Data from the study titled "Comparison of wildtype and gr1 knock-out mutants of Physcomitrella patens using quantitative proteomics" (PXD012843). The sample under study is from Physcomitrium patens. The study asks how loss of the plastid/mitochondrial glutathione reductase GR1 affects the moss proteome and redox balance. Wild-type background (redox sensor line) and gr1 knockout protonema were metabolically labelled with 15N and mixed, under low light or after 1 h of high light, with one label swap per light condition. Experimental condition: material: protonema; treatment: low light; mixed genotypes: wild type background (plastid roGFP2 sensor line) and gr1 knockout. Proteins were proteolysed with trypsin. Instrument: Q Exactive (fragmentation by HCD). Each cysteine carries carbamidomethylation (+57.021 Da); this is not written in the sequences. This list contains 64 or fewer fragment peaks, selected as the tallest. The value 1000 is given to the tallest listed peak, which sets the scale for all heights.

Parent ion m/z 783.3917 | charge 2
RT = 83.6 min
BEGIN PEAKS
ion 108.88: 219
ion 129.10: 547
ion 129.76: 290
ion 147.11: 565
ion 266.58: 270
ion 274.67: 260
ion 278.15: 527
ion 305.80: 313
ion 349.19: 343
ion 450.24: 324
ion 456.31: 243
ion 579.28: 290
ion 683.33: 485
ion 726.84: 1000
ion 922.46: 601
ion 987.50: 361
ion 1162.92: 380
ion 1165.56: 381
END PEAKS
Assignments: y13++ 726.84, y8 922.46, y1 147.11, y1-H2O 129.10, y2 278.15, y12++ 683.33, y10 1165.56, b9 987.50, y3 349.19, y4 450.24, y5 579.28
Potential peptides:
#1 ISAEDKETIETAMK (secure, 99%)
Mods: none; Formula: C65H112N16O26S; Calculated mass: 1564.7654 Da; Taxon: Physcomitrium patens; Neutral mass: 1564.769 Da